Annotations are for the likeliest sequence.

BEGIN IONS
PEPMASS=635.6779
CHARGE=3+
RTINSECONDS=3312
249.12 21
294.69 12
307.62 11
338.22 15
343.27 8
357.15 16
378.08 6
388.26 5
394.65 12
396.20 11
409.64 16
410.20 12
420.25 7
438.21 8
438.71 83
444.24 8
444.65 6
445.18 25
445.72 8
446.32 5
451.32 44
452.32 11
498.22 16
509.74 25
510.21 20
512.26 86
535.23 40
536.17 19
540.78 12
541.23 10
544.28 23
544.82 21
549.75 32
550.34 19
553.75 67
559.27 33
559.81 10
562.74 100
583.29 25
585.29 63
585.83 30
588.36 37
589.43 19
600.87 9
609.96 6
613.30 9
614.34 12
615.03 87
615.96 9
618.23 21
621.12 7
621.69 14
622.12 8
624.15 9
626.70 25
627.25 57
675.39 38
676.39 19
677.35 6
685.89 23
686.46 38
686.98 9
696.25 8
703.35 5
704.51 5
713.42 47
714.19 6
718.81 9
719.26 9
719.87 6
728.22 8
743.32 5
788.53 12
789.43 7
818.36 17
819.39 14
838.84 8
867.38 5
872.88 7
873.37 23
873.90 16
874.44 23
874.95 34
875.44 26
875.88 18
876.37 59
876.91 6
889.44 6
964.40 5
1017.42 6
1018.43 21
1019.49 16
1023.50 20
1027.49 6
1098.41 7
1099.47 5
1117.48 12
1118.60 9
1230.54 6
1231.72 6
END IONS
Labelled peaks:
294.69,y2++
338.22,y3++
420.25,b1+
444.24,y5++
445.18,b6++
451.32,y1+
452.32,y1+ 13C
509.74,b7++
535.23,b2+
536.17,b2+ 13C
544.28,y7++
550.34,b8-H2O++
559.27,b8++
588.36,y2+
614.34,b3-H2O+
675.39,y3+
676.39,y3+ 13C
685.89,y10++
703.35,b4+
743.32,y11++
788.53,y4+
789.43,y4+ 13C
818.36,b5+
889.44,b6+
1018.43,b7+
1019.49,b7+ 13C
1117.48,b8+
1118.60,b8+ 13C
1230.54,b9+
Sequences that fit: {"[TMTpro]-DDPADAEVLSHK[TMTpro]": "99%"}
Molecular formula: C70[13C]14H135N17[15N]4O28; Monoisotopic mass: 1904.0137 Da; Share of listed intensity explained: 27%; Bond coverage: 10 of 11; Source protein: Proline--tRNA ligase (proS, A0A291QGY0); Residues: 17-28; Species: Streptomyces formicae; Neutral mass: 1904.012 Da; Order not shown by the fragments: P3-A4

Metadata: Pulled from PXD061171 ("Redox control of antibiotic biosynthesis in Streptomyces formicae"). Sample from Streptomyces formicae. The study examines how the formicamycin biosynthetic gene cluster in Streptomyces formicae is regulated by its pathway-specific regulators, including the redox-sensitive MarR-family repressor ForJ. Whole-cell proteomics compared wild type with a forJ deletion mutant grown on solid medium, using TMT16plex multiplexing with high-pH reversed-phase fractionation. Sample details: material: whole-cell biomass; medium: SFM agar; time: 5 days growth. The digestion used trypsin. Peptides were fragmented with CID and the spectra were recorded on Orbitrap Eclipse. Fragment masses are of low resolution, good to about 0.5 m/z.